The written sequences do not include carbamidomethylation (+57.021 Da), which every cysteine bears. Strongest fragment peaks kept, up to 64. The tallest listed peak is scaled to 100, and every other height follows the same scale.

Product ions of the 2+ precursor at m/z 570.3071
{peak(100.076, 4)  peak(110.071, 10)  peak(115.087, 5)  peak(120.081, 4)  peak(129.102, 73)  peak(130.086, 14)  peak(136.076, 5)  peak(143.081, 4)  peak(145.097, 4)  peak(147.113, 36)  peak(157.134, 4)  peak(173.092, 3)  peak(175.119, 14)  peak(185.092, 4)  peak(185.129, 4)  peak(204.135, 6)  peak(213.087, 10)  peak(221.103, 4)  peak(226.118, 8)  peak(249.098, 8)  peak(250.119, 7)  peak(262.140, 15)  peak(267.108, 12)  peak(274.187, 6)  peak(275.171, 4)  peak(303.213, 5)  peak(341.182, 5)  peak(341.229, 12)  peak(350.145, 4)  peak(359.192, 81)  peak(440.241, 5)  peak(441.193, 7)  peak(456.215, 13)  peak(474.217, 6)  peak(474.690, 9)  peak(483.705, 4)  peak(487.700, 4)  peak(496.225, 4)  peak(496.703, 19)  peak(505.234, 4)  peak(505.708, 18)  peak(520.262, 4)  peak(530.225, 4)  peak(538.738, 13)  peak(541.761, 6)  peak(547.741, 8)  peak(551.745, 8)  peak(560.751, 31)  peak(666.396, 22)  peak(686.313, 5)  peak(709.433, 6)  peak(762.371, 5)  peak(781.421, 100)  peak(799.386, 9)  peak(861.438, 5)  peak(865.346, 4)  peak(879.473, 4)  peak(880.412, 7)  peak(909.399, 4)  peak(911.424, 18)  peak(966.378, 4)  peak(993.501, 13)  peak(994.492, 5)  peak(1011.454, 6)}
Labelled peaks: y1 147.11 | y2 262.14 | y3 359.19 | y4 474.22 | y7 799.39 | b2 185.13 | b3 341.23 | b6 666.40 | b7 781.42 | b9 993.50 | y1-H2O 129.10 | y1-NH3 130.09 | y3-H2O 341.18 | b8-NH3 861.44 | a2 157.13 | internal DP-CO 185.09 | internal DP 213.09
Call: ALRPLDDPDK
Conf.: secure
Mods: none
Mass error: +1.2 ppm
Explained intensity: 55%
Backbone bonds with an ion: 6 of 9
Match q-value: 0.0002
Source protein: Uroporphyrinogen decarboxylase (AXG93_4170s1160, A0A176VNX3)
Location: 171-180
Residues whose order the peaks leave open: A1-L2, P4-D6

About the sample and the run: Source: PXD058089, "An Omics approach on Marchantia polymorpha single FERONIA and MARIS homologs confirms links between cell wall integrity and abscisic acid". The sample under study is from Marchantia polymorpha. For digestion, trypsin was used. Spectra from Q Exactive Plus, fragmentation method HCD.